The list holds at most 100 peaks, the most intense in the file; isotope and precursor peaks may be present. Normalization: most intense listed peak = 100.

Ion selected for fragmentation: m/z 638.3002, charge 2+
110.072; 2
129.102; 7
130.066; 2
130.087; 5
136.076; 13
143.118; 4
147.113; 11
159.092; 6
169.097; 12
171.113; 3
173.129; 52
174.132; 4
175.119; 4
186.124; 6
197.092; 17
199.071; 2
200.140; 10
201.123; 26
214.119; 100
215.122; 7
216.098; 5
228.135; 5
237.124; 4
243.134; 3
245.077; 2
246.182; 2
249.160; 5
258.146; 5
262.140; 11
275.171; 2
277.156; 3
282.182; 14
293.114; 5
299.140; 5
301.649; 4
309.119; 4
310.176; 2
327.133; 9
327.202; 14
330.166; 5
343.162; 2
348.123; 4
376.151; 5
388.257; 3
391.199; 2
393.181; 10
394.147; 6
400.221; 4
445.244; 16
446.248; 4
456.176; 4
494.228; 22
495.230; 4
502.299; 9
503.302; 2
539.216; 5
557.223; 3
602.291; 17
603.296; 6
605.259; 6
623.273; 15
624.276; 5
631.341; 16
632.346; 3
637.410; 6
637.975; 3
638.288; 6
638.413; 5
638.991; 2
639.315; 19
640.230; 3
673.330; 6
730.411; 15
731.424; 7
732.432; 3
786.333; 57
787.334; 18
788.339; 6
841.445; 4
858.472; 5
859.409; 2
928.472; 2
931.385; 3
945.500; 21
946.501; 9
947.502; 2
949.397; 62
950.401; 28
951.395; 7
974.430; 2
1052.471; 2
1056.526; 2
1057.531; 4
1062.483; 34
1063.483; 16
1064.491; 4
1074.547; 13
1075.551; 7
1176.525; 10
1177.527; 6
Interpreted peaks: y1 +K (147.113); y2 +D (262.140); y3 +M (393.181); y4 +T (494.228); y5 +E (623.273); y6 +Y (786.333); y7 +Y (949.397); y8 +I (1062.483); y9 +N (1176.525); b2 +VN (214.119); b3 +I (327.202); y1-H2O (129.102); y1-NH3 (130.087); y3-NH3 (376.151); y5-H2O (605.259); y7-H2O (931.385); b2-NH3 (197.092); b3-NH3 (310.176); a2 (186.124); internal NI-CO (200.140); internal NI (228.135); internal IY-CO (249.160); internal IY (277.156); internal YE (293.114); internal YY-CO (299.140); internal YY (327.133); internal TMD (348.123); internal NIY (391.199); internal YYE (456.176); internal YYET (557.223); Imm-Y (136.076); b2 isotope (215.122); y4 isotope (495.230); y5 isotope (624.276); y6 isotope (787.334); y6 2nd isotope (788.339); y7 isotope (950.401); y8 isotope (1063.483); y8 2nd isotope (1064.491); y9 isotope (1177.527)
Proposed peptides:
1. VNIYYETMDK (firm)
Mods: none; Calculated monoisotopic mass: 1274.5853 Da; Error: +0.4 ppm; Bonds covered: 9 of 9; Neutral mass: 1274.586 Da

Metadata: The sample was prepared from Homo sapiens. MS2 fragmentation method: HCD.